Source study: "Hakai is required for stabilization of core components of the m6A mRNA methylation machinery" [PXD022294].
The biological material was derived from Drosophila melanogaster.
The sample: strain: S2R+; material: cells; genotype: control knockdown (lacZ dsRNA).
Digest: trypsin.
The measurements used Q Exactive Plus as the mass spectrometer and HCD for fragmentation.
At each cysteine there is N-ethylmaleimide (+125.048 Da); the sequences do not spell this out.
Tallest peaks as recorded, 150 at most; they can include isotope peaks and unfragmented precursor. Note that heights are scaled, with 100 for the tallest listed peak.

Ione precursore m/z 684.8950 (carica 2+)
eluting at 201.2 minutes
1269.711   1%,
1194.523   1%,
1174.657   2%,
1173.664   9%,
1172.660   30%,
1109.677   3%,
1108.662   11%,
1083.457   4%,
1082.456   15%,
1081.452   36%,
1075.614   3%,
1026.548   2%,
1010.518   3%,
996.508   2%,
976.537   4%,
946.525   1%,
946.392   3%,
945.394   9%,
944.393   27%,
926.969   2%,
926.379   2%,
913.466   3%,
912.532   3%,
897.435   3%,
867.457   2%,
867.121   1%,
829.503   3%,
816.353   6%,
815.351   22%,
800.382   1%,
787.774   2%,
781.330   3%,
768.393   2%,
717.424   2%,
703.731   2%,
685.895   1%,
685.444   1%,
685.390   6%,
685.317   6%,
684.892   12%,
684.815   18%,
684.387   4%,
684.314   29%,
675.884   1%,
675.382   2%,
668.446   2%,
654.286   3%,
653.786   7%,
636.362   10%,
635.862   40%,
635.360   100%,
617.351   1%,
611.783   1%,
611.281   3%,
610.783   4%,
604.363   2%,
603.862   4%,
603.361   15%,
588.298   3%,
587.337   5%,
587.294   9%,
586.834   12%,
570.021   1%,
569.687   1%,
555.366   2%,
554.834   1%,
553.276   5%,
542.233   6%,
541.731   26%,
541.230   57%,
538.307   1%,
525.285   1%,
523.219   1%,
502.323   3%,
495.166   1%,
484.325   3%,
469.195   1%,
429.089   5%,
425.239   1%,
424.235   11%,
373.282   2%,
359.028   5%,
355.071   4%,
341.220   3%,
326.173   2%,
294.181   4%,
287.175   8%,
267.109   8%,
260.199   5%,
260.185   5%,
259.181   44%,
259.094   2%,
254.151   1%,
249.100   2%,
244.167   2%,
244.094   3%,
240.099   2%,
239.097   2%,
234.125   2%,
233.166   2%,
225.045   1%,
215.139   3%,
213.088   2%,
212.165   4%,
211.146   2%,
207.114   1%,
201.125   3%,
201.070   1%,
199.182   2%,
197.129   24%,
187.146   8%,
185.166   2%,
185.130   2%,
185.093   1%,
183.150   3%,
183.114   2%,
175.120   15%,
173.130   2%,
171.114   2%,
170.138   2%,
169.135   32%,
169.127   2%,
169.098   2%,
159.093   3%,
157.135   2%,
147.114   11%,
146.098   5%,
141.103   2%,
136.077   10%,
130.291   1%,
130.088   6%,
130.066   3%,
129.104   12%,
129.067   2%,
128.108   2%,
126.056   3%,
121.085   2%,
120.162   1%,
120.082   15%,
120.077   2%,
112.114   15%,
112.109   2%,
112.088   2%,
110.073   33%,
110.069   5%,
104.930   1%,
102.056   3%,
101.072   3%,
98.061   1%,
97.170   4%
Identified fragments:
y1+ +K 147.114
y2+ +L 260.199
y3+ +I 373.282
y4+ +E 502.323
y5+ +D 617.351
y7+ +VI 829.503
y8+ +M(ox) 976.537
y9+ +V 1075.614
y9++ 538.307
y10+ +P 1172.660
y10++ 586.834
y11+ +P 1269.711
y11++ 635.360
b2+ +VP 197.129
b3+ +P 294.181
b8+ 867.457
b9+ +E 996.508
y1-H2O+ 129.104
y1-NH3+ 130.088
y10-CH4SO+ 1108.662
y10-CH4SO++ 554.834
y11-CH4SO++ 603.361
a2+ 169.135
parent++ 684.892
imm E 102.056
a2+ M+1 170.138
y10++ M+1 587.337
y11-CH4SO++ M+1 603.862
y11-CH4SO++ M+2 604.363
y11++ M+1 635.862
y11++ M+2 636.362
parent++ M+1 685.390
parent++ M+2 685.895
y10+ M+1 1173.664
y10+ M+2 1174.657
Potential peptides:
#1 VPPVM(ox)VIDEILK 0.99
Formula: C63H109N13O18S
Mass error: +1.5 ppm
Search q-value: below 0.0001
Protein: Protein TRC8 homolog (Trc8, Q7KRW1)
Protein positions: 17-28
Residues whose order the peaks leave open: V6-I7